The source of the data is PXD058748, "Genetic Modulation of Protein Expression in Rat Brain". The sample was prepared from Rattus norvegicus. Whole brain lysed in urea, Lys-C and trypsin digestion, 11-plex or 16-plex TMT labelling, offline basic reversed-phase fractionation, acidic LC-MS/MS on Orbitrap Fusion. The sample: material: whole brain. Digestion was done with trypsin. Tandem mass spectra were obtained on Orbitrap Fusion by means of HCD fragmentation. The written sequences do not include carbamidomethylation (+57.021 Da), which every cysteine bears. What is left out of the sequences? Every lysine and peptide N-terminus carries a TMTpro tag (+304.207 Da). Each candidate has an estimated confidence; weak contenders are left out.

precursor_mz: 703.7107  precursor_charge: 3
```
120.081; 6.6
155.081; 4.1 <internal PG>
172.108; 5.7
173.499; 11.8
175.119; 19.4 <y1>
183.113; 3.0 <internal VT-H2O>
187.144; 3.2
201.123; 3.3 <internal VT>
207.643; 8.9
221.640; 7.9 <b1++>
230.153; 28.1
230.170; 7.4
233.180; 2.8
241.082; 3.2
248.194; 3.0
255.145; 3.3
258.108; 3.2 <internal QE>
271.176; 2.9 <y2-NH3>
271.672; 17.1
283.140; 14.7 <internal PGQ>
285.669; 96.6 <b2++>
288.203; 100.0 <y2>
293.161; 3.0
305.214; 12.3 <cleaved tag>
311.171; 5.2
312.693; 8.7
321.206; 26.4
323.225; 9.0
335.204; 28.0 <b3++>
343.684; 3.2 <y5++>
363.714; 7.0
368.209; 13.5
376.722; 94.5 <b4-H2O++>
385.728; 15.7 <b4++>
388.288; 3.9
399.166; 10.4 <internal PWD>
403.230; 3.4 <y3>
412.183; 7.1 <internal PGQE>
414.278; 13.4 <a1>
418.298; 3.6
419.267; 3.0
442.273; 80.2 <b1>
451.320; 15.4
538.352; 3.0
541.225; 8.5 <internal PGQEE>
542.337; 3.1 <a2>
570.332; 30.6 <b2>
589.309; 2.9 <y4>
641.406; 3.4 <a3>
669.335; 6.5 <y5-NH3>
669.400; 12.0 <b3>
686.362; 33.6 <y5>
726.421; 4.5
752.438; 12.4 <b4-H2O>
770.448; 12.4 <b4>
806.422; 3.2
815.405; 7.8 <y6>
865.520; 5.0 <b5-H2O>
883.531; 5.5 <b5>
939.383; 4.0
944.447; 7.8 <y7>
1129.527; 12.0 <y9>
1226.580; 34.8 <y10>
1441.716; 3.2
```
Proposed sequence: HQVTLPGQEEPWDIR (confidence 0.90)
Calculated mass: 2108.0975 Da
Backbone bonds with an ion: 13 of 14
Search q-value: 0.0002
Neutral mass: 2108.110 Da